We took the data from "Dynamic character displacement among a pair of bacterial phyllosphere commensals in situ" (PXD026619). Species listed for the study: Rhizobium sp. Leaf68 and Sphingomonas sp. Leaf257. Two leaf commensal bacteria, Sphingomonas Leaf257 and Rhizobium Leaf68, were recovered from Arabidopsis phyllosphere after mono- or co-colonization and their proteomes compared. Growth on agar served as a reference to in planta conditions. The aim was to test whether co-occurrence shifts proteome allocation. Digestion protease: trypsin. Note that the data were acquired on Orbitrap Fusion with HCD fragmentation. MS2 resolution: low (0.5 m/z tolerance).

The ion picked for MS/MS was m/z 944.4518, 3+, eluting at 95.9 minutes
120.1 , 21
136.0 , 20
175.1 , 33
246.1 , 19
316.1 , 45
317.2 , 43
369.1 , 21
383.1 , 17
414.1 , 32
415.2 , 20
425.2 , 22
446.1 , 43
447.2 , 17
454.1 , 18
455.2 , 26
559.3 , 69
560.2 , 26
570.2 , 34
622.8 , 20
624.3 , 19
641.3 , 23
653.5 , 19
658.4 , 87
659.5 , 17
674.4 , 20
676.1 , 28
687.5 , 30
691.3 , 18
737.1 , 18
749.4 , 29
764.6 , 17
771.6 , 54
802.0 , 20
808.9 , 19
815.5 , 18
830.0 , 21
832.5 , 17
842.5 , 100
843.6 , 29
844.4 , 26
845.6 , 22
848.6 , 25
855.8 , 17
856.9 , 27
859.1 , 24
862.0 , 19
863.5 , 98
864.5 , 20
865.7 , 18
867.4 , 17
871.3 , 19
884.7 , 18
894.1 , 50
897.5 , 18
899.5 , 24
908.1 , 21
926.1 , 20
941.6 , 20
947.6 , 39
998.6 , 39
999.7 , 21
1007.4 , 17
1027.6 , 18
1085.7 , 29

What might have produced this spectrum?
{"VTDVMDATSDAPGANDDASGVALVLEAAR": "very strong, 99%"}

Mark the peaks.
y8 at 842.5 | y18(2+) at 863.5 | y6 at 658.4 | y5 at 559.3 | y7 at 771.6 | b3 at 316.1 | y4 at 446.1 | y3 at 317.2 | y20-H2O(2+) at 947.6 | y10 at 998.6 | y1 at 175.1 | y8+i at 843.6 | y11 at 1085.7 | y5+i at 560.2 | y6-NH3 at 641.3 | y10+i at 999.7 | y9 at 941.6 | y2 at 246.1 | y4+i at 447.2 | a10 at 1007.4 | y6+i at 659.5

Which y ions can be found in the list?
y1, y2, y3, y4, y5, y6, y7, y8, y9, y10, y11 and y18.

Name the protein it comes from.
M20/M25/M40 family metallo-hydrolase (HKX05_01135, A0A7Y7UT78, Sphingomonas sanguinis), residues 116 to 144 (other genes whose proteins hold it: 4).

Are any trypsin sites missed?
There are none.

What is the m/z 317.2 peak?
It is y3 at m/z 317.2: the last 3 residues (AAR), charge 1+.